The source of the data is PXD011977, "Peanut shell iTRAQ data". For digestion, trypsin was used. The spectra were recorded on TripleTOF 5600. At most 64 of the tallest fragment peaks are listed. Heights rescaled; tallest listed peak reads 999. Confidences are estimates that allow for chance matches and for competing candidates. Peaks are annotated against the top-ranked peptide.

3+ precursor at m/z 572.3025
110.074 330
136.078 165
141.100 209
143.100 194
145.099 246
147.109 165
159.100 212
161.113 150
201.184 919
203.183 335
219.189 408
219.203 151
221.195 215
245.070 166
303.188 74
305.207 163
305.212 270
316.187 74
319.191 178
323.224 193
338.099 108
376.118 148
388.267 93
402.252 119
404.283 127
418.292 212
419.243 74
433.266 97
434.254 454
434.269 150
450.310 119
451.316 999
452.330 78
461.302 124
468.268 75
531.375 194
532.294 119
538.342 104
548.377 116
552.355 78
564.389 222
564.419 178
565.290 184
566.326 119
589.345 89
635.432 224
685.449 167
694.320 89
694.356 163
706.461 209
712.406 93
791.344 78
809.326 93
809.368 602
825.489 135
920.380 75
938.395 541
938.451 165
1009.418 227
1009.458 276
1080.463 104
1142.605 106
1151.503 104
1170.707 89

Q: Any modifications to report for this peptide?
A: Reportable modification: yes; an iTRAQ 8-plex tag on the N-terminus and an iTRAQ 8-plex tag on K10.

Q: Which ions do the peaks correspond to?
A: [(451.316, "y1"), (564.389, "y2"), (635.432, "y3"), (706.461, "y4"), (434.254, "b1"), (565.290, "b2"), (694.320, "b3"), (809.368, "b4"), (938.395, "b5"), (1009.458, "b6"), (1080.463, "b7"), (1151.503, "b8"), (791.344, "b4-H2O"), (920.380, "b5-H2O"), (305.212, "cleaved tag")]

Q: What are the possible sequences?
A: [iTRAQ8plex]-EMEDEAAALK[iTRAQ8plex] 0.99

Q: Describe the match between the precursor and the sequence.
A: The theoretical m/z is 572.3096, which gives an error of -12.3 ppm.

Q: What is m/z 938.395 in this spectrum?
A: The ion observed at m/z 938.395 is b5. It represents the first 5 residues (EMEDE), charge 1+.

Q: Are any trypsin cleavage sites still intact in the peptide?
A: No missed cleavages.